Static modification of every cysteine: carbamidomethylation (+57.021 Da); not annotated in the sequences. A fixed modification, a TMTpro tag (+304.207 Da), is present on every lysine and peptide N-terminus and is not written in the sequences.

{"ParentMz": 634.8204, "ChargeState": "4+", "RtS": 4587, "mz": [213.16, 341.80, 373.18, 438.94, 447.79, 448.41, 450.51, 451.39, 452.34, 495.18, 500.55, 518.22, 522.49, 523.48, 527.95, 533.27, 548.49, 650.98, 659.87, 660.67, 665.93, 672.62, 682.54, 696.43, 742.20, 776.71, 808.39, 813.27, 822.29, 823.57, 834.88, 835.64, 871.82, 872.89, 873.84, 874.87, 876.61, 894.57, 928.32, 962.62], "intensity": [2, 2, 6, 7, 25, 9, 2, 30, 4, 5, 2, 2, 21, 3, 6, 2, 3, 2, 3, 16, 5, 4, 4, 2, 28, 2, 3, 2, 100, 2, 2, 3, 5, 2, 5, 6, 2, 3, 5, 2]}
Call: FVFHQEQVYCPDCAK
Confidence in the match: confident
Competing matches: none in contention
PTMs: only the fixed ones
Molecular formula: C102[13C]14H172N24[15N]4O31S2
Fragment matches: 341.80 y3²⁺, 447.79 y5²⁺, 451.39 y1, 522.49 y2, 527.95 y6²⁺, 660.67 b8²⁺, 682.54 y3, 742.20 b9²⁺, 822.29 b10²⁺, 835.64 b4, 894.57 y5

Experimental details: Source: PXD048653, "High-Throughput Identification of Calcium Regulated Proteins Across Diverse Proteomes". The sample was taken from Homo sapiens. Proteins were digested with trypsin. The fragmentation method was CID, and the measurements were made on Orbitrap Eclipse. Fragments were measured at unit resolution, so match them within 0.5 m/z.